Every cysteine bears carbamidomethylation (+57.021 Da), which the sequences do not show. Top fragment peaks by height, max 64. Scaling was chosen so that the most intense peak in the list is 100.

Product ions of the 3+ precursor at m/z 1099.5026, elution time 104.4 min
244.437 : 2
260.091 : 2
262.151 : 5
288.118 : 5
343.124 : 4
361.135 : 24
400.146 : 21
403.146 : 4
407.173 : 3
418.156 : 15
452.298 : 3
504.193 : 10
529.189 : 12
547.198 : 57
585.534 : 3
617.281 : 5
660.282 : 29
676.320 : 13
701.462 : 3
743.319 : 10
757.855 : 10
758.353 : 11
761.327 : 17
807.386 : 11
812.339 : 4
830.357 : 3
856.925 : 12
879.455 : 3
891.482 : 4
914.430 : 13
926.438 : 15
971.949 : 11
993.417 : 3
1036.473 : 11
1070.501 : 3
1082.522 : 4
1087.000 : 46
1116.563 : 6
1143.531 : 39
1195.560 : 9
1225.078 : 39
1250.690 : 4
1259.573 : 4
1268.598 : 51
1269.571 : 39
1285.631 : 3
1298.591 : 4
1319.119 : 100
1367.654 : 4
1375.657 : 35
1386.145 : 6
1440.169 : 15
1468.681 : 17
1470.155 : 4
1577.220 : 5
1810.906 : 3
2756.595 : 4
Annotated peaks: b2 = 260.091, y2 = 262.151, int. TGE = 288.118, b3-18 = 343.124, b3 = 361.135, b4-18 = 400.146, int. DTGE = 403.146, b4 = 418.156, b5-18 = 529.189, b5 = 547.198, b6 = 660.282, y11^2 = 676.320, b7-18 = 743.319, y12^2 = 757.855, y12^2 iso1 = 758.353, b7 = 761.327, y13^2 = 807.386, b8-18 = 830.357, y14^2 = 856.925, y15^2 = 914.430, y7 = 926.438, y16^2 = 971.949, b9-18 = 993.417, y17^2 = 1036.473, y18^2 = 1087.000, y19^2 = 1143.531, y10 = 1195.560, y20^2 = 1225.078, y21-18^2 = 1259.573, y21^2 = 1268.598, y22^2 = 1319.119, y23^2 = 1375.657, y24^2 = 1440.169, y25^2 = 1468.681
Suggested sequence: (+43.01)-TDTGEITSYITEDDVVYRPGDCVYIESR
Match probability: 99%
PTMs: carbamylation on the N-terminus | Formula: C140H214N36O54S | Monoisotopic mass: 3295.4827 Da | Error: +1.0 ppm | Intensity explained: 84% | Protein: Arginine-glutamic acid dipeptide repeats protein (RERE, Q9P2R6) | Species: Homo sapiens | Stretches of unproven order: T1-D2, P19-D21, C22-E26, S27-R28

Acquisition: Sample source (organism): Homo sapiens. The sample: strain: U2OS; extract: His10-SUMO-2 conjugate purification (denaturing). Peptides were generated by digestion with trypsin. MS2 fragmentation method: HCD.